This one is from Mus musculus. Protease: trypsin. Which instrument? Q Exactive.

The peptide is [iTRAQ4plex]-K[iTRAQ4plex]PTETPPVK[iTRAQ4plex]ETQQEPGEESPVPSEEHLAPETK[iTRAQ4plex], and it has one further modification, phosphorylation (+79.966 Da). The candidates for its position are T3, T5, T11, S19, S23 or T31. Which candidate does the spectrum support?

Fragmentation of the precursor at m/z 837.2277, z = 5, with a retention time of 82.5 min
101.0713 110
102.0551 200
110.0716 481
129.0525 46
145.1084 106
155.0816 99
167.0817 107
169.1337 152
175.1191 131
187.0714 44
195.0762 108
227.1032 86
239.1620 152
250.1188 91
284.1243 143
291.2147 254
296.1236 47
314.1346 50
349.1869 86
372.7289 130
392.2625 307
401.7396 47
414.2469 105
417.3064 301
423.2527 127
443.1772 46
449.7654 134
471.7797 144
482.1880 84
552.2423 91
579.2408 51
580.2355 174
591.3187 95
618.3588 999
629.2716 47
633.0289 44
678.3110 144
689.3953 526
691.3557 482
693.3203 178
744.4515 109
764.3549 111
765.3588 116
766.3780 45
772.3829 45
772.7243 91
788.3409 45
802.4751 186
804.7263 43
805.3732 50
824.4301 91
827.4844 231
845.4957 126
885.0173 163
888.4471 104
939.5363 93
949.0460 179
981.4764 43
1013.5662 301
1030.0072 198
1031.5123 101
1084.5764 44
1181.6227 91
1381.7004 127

y11 2+ at 691.3557 and y11 at 1381.7004 can be matched with the modification on S19, but not with it on S23. Ion evidence (b12 2+ at 885.0173, b13 2+ at 949.0460 and b14 2+ at 1013.5662) fits S19, not T11. The ions y4 at 618.3588, y5 at 689.3953 and y11 2+ at 691.3557 fit S19 and not T31. The modification sits at S19, so the peptide is [iTRAQ4plex]-K[iTRAQ4plex]PTETPPVK[iTRAQ4plex]ETQQEPGEES[Phospho]PVPSEEHLAPETK[iTRAQ4plex].

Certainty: firm
Assigned peaks: 101.0713 imm Q | 102.0551 imm E | 110.0716 imm H | 145.1084 tag ion | 155.0816 internal-PG | 187.0714 internal-GE | 227.1032 internal-EP | 284.1243 internal-EPG | 291.2147 y1 | 296.1236 internal-PSE-H2O | 314.1346 internal-PSE | 372.7289 b4 2+ | 392.2625 y2 | 401.7396 y6 2+ | 414.2469 b5-H2O 2+ | 417.3064 b1 | 423.2527 b5 2+ | 443.1772 internal-PSEE | 471.7797 b6 2+ | 580.2355 internal-PSEEH | 618.3588 y4 | 633.0289 b13 3+ | 689.3953 y5 | 691.3557 y11 2+ | 693.3203 internal-PSEEHL | 744.4515 b4 | 802.4751 y6 | 805.3732 y20 3+ | 827.4844 b5-H2O | 845.4957 b5 | 885.0173 b12 2+ | 888.4471 y15-H3PO4 2+ | 939.5363 y7 | 949.0460 b13 2+ | 981.4764 y17-H3PO4 2+ | 1013.5662 b14 2+ | 1030.0072 y18-H3PO4 2+ | 1381.7004 y11